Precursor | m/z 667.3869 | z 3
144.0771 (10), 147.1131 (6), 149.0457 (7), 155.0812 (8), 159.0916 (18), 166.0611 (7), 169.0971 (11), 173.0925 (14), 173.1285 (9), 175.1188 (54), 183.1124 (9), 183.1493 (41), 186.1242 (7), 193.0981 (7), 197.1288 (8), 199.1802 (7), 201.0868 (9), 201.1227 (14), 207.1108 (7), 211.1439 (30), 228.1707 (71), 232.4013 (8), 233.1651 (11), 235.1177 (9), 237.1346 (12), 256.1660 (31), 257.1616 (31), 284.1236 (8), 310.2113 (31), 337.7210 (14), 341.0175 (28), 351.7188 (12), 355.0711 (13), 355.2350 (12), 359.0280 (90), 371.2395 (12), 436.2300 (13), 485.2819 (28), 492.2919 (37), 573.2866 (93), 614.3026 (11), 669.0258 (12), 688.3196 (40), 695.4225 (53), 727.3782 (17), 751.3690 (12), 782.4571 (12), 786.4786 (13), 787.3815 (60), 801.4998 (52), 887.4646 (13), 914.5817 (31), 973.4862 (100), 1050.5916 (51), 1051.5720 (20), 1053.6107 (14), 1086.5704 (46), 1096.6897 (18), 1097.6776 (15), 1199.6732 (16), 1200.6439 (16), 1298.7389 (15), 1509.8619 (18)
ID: [+57.0215]-VVVHPLVLLSVVDHFNR
Confidence in the match: 70%
Other possibilities: other (confidence 30%)
Identified fragments: int LS-28 = 173.13, y1 = 175.12, int LS-18 = 183.11, int PL-28 = 183.15, int LS = 201.12, int PL = 211.14, a2 = 228.17, int HP = 235.12, int VH = 237.13, b2 = 256.17, int PLV = 310.21, b6^2 = 351.72, b3 = 355.24, y3 = 436.23, b4 = 492.29, y4 = 573.29, y5 = 688.32, y6 = 787.38, b7 = 801.50, b8 = 914.58, y8 = 973.49, y9 = 1086.57, b10-18 = 1096.69

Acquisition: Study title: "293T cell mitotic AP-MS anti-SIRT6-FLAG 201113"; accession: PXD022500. Sample: Homo sapiens. Conditions of this sample: strain: HEK293T; material: cells; treatment: paclitaxel (mitotic arrest); time: mitosis; medium: DMEM with 10% fetal bovine serum; extract: anti-FLAG immunoprecipitation, in-gel digest. Enzymatic digestion was performed using trypsin. Which instrument and fragmentation? Q Exactive HF and HCD.